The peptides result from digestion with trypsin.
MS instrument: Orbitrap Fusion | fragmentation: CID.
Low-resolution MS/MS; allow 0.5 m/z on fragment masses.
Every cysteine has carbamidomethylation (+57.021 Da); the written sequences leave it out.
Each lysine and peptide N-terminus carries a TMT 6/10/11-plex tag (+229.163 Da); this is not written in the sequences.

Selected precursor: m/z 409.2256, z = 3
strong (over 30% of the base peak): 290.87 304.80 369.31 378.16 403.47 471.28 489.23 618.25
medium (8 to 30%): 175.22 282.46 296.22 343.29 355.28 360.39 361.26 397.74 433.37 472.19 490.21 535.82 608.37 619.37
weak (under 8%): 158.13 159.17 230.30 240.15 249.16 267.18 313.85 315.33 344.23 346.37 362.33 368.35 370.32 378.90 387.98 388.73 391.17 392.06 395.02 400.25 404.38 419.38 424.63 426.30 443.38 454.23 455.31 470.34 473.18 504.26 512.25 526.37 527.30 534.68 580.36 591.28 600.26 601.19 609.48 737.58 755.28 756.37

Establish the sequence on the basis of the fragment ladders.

Precursor record: m/z 409.2256 | charge 3+ | neutral mass 1224.655 Da.

Beginning at water plus a proton (19.018), read the y ions from the C-terminus:
y1 175.22: +156.20 = R
y2 361.26: +186.04 = W
y3 489.23: +127.97 = Q
y4 618.25: +129.02 = E
y5 755.28: +137.03 = H
Delta (MH+ - last y): 470.38 = a gap that fits L/I + Q, after taking off the terminal +229.16 (order open)

Beginning at a proton (1.007), read the b ions from the N-terminus:
b1 343.29: +342.28 = L/I with the terminal +229.16
b2 471.28: +127.99 = Q
b3 608.37: +137.09 = H

The sequence assigned to this spectrum is LQHEQWR, and its computed mass is 1224.657 Da. Caveat: nothing in these steps tells L from I.

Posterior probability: 0.99
Peak annotations:
m/z 158.13: y1-NH3
m/z 159.17: imm W
m/z 175.22: y1
m/z 304.80: b3²⁺
m/z 315.33: a1
m/z 343.29: b1
m/z 360.39: b4-H2O²⁺
m/z 361.26: y2
m/z 362.33: y2 iso1
m/z 369.31: b4²⁺
m/z 378.16: y5²⁺
m/z 403.47: prec-H2O³⁺
m/z 433.37: b5²⁺ or y6-H2O²⁺
m/z 443.38: a2
m/z 471.28: b2
m/z 489.23: y3
m/z 490.21: y3 iso1
m/z 526.37: b6²⁺
m/z 580.36: a3
m/z 600.26: y4-H2O
m/z 608.37: b3
m/z 609.48: b3 iso1
m/z 618.25: y4
m/z 619.37: y4 iso1
m/z 755.28: y5
m/z 756.37: y5 iso1